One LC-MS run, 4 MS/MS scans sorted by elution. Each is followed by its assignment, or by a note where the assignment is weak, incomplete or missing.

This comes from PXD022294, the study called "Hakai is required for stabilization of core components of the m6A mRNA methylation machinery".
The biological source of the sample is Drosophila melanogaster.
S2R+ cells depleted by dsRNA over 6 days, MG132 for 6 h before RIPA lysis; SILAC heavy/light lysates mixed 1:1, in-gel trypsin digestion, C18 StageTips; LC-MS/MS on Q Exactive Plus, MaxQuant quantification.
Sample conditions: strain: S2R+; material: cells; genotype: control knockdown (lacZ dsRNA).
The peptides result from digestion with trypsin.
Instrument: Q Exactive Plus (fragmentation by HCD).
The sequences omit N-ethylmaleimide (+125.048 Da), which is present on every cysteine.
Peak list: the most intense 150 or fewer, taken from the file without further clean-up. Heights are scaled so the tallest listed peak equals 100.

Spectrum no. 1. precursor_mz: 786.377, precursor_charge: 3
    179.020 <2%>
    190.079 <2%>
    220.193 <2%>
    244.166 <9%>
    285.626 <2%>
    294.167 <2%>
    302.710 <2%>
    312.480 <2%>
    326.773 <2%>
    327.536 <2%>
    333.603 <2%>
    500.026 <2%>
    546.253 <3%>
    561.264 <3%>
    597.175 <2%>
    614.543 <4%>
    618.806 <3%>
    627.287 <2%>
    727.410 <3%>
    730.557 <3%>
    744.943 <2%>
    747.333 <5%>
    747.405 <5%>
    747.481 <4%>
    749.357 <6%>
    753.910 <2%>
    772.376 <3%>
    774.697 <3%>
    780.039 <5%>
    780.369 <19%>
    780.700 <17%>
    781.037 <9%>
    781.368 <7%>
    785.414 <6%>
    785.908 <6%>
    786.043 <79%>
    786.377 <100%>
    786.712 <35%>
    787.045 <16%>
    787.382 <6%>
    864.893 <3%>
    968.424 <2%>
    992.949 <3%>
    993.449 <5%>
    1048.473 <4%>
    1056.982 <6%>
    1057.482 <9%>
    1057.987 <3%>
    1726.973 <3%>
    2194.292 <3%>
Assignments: 244.166 (y2 +PK), 727.410 (y6), 618.806 (y11(2+)), 294.167 (b2 +HR), 546.253 (b4 +HD), 864.893 (b16(2+)), 992.949 (b18(2+) +QQ), 1056.982 (b19(2+) +Q), 1048.473 (b19-NH3(2+)), 780.039 (precursor-H2O(3+)), 780.369 (precursor-NH3(3+)), 786.043 (precursor(3+)), 780.700 (precursor-NH3(3+) M+1), 781.037 (precursor-NH3(3+) M+2), 781.368 (precursor-NH3(3+) M+3), 786.377 (precursor(3+) M+1), 786.712 (precursor(3+) M+2), 787.045 (precursor(3+) M+3), 993.449 (b18(2+) M+1), 1057.482 (b19(2+) M+1), 1057.987 (b19(2+) M+2)
Candidate: HRHDSEVSATNNGSHVQQQPK as its M+1 isotope (90%)

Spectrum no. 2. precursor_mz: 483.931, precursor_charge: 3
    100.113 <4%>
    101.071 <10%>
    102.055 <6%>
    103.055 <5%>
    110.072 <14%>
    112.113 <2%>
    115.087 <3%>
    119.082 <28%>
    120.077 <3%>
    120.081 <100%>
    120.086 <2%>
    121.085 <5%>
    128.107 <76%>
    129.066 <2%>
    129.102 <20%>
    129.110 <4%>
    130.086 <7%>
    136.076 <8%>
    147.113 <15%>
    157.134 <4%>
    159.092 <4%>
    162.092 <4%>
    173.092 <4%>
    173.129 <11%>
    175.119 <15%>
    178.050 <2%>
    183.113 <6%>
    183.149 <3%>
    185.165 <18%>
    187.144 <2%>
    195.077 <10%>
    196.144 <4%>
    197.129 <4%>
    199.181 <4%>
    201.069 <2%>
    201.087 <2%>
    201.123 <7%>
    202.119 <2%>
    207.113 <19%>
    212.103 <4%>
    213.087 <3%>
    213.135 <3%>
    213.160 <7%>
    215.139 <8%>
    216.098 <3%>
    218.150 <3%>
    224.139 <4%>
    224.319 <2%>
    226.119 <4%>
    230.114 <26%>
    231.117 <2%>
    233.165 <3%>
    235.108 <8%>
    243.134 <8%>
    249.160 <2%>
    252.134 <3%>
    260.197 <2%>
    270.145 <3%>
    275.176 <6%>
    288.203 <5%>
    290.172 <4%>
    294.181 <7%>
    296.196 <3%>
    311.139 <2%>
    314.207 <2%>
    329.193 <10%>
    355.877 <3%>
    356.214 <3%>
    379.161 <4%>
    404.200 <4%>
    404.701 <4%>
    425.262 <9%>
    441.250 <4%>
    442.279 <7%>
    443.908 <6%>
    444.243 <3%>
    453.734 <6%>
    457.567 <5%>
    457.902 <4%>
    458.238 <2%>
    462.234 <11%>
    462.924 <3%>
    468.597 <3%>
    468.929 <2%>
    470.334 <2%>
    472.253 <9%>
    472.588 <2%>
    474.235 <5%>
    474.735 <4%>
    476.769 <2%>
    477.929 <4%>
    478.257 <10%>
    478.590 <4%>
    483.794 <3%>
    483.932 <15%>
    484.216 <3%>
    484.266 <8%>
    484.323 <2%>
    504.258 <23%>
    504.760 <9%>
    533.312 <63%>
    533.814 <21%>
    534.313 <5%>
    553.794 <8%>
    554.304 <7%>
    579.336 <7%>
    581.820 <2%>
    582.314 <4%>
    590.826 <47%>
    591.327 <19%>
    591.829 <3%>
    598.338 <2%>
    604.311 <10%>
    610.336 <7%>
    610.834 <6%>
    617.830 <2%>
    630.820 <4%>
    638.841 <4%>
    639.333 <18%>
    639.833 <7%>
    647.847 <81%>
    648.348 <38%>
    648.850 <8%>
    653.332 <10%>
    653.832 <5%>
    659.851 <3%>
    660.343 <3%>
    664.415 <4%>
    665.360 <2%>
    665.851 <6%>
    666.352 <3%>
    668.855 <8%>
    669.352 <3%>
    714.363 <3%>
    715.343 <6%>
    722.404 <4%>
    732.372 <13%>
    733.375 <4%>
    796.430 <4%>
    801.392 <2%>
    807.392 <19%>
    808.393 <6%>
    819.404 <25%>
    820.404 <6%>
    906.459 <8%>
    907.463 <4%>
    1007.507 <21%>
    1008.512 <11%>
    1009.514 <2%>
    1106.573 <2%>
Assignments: 175.119 (y1 +R), 329.193 (y3 +GP), 442.279 (y4 +L), 579.336 (y5 +H), 290.172 (y5(2+)), 807.392 (y6 +C), 404.200 (y6(2+)), 906.459 (y7 +V), 453.734 (y7(2+)), 1106.573 (y9 +VT), 553.794 (y9(2+)), 610.336 (y10(2+) +L), 230.114 (b2 +TQ), 1007.507 (b8), 504.258 (b8(2+)), 665.360 (y11-H2O(2+)), 665.851 (y11-NH3(2+)), 212.103 (b2-H2O), 213.087 (b2-NH3), 202.119 (a2), 101.071 (imm. Q), 110.072 (imm. H), 231.117 (b2 M+1), 404.701 (y6(2+) M+1), 504.760 (b8(2+) M+1), 610.834 (y10(2+) M+1), 666.352 (y11-NH3(2+) M+1), 808.393 (y6 M+1), 907.463 (y7 M+1), 1008.512 (b8 M+1), 1009.514 (b8 M+2)
Candidate: TQLVTVCHLGPR as its M+1 isotope (90%)

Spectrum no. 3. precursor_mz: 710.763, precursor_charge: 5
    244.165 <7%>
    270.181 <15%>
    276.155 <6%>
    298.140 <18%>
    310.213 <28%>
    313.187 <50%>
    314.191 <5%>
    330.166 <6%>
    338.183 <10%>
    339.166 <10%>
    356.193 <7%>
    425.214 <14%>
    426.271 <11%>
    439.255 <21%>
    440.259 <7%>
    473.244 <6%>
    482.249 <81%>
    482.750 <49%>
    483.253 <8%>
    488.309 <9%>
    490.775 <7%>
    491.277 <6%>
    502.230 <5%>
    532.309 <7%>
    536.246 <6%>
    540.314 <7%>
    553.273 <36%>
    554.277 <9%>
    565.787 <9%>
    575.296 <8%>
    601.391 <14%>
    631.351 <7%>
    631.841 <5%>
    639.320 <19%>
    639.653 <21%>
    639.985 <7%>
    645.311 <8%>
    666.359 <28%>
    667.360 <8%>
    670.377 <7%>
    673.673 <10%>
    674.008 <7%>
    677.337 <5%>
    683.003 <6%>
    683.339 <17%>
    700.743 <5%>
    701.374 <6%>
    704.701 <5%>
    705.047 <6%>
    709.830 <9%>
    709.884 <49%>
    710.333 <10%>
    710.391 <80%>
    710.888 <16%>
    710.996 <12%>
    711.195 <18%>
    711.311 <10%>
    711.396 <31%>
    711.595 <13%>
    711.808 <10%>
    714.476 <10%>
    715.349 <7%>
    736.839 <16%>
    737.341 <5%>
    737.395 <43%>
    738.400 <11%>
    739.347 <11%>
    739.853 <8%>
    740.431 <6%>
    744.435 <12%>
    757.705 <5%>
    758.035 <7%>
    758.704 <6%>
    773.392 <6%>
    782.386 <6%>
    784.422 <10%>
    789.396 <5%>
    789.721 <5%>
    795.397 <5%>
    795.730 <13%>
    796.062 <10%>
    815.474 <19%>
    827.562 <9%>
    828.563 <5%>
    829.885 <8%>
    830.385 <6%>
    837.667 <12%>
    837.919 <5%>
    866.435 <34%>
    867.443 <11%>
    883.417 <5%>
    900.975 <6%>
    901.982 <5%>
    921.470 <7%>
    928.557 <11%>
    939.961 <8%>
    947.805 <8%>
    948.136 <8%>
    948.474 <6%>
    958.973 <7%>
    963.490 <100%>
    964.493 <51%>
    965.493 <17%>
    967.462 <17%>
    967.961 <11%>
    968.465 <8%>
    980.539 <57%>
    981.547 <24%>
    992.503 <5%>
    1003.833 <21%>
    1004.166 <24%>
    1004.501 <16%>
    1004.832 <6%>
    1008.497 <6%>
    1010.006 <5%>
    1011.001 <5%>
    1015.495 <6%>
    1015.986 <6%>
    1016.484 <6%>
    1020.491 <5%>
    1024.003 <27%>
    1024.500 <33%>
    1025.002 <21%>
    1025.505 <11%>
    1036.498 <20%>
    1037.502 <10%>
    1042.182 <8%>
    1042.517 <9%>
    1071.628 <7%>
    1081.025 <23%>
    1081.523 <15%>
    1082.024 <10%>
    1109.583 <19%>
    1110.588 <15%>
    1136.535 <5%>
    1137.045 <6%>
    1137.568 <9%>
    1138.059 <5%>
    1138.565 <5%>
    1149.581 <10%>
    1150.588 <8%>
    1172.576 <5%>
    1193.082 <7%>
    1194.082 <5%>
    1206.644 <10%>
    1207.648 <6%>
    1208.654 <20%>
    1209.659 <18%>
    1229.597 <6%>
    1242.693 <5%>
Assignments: 338.183 (y2 +YR), 425.214 (y3 +S), 553.273 (y4 +Q), 666.359 (y5 +I), 737.395 (y6 +A), 866.435 (y7 +E), 963.490 (y8 +P), 482.249 (y8(2+)), 789.396 (y14(2+)), 947.805 (y26(3+)), 1003.833 (y28(3+) +PA), 313.187 (b3 +AIQ), 426.271 (b4 +I), 540.314 (b5 +N), 536.246 (y4-NH3), 473.244 (y8-H2O(2+)), 773.392 (b15-H2O(2+)), 298.140 (PEA internal), 356.193 (QIN internal), 502.230 (PAFAD internal), 314.191 (b3 M+1), 482.750 (y8(2+) M+1), 483.253 (y8(2+) M+2), 554.277 (y4 M+1), 667.360 (y5 M+1), 738.400 (y6 M+1), 867.443 (y7 M+1), 948.136 (y26(3+) M+1), 948.474 (y26(3+) M+2), 964.493 (y8 M+1), 965.493 (y8 M+2), 1004.166 (y28(3+) M+1), 1004.501 (y28(3+) M+2), 1004.832 (y28(3+) M+3)
Candidate: AIQINPAFADAHSNLASIHKDSGNIPEAIQSYR as its M+1 isotope (80%); else AIQINPAFADAHSN[+0.9840]LASIHKDSGNIPEAIQSYR (5%); else none of these (15%)

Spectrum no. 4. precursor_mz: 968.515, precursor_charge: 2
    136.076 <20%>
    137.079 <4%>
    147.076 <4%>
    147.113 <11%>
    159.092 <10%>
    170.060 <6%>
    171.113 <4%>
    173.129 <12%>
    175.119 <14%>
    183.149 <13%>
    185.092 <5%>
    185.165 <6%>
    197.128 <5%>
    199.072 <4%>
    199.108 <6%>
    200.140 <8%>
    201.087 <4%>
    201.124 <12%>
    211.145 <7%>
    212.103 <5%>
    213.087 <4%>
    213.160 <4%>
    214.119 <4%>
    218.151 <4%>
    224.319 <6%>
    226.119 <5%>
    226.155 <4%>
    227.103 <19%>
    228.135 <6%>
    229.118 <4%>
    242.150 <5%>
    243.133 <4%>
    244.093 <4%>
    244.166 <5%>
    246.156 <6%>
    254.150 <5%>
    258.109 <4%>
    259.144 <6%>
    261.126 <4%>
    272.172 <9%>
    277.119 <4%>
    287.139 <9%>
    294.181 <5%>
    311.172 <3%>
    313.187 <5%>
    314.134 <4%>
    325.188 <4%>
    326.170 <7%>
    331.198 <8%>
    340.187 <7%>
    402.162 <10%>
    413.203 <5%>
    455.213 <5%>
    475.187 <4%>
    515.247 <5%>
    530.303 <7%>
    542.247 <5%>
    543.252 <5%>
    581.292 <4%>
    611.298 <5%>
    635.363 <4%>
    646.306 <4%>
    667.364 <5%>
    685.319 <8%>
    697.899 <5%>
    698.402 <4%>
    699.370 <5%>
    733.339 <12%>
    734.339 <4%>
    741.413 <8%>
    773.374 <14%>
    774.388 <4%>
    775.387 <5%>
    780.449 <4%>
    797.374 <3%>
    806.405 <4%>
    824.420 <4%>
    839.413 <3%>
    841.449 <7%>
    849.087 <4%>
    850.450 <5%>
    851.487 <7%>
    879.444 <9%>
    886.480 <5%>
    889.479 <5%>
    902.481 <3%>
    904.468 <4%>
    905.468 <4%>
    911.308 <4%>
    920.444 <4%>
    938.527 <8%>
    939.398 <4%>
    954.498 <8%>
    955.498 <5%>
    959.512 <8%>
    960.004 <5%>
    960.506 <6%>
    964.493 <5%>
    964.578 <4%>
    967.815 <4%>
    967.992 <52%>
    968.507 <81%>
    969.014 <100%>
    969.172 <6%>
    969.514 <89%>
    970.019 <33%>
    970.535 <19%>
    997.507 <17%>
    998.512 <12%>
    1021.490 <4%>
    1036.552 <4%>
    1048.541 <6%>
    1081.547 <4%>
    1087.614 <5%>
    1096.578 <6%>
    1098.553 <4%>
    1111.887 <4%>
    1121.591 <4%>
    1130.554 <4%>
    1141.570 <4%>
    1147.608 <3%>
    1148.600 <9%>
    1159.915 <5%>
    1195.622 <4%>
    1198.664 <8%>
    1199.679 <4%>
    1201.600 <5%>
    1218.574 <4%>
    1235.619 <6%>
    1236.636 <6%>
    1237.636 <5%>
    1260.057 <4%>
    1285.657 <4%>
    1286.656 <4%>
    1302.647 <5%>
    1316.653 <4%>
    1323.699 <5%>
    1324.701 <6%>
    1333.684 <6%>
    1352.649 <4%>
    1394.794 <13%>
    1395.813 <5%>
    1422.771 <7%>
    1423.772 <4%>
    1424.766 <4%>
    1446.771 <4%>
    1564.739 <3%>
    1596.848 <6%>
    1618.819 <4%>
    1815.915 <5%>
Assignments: 175.119 (y1 +R), 530.303 (y4 +NQI), 667.364 (y5 +H), 780.449 (y6 +L), 851.487 (y7 +A), 964.578 (y8 +L), 1198.664 (y10 +SF), 1394.794 (y12 +PV), 697.899 (y12(2+)), 741.413 (y13(2+) +S), 1596.848 (y14 +D), 227.103 (b2 +[+26.0157]-EA), 340.187 (b3 +I), 455.213 (b4 +D), 542.247 (b5 +S), 199.108 (a2), 959.512 (precursor-H2O(2+)), 698.402 (y12(2+) M+1)
Candidate: [+26.0157]-EAIDSPVSFLALHNQIR (85%); else none of these (15%)